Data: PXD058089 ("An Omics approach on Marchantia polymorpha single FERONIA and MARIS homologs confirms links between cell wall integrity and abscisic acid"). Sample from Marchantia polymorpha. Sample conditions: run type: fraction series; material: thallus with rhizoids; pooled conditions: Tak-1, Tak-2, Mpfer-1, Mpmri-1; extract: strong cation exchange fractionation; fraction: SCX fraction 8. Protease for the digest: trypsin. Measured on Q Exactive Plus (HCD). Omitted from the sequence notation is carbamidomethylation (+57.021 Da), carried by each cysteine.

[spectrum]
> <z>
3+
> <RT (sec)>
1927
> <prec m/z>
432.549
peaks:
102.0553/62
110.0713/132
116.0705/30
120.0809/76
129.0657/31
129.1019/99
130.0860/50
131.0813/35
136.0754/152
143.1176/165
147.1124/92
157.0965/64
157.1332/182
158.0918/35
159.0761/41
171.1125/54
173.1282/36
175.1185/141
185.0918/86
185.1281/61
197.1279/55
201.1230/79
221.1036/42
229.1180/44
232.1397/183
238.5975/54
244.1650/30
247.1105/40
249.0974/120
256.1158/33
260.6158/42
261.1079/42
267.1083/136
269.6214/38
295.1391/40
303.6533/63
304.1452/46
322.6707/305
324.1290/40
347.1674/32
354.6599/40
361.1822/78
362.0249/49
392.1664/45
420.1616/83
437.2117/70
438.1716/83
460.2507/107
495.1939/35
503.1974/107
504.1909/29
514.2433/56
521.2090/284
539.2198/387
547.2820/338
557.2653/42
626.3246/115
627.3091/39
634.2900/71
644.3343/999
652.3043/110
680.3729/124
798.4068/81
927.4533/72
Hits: {"EHGNTLPSVEGR": "almost certain"}
Modifications: none
Monoisotopic mass: 1294.6266 Da
Matched intensity: 64%
Cleavages seen: 10 of 11
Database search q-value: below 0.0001
Precursor neutral mass: 1294.625 Da
Peaks accounted for:
a1: 102.06
H immonium: 110.07
internal PS-CO: 157.10
y1-NH3: 158.09
y1: 175.12
internal PS: 185.09
internal VE-CO: 201.12
internal VE: 229.12
y2: 232.14
b2-H2O: 249.10
b5-H2O²⁺: 261.11
b2: 267.11
y6²⁺: 322.67
b3: 324.13
y3: 361.18
b4-H2O: 420.16
b4: 438.17
y4: 460.25
b5-H2O: 521.21
b5: 539.22
y5: 547.28
y6-H2O: 626.32
y6-NH3: 627.31
b6-H2O: 634.29
y6: 644.33
b6: 652.30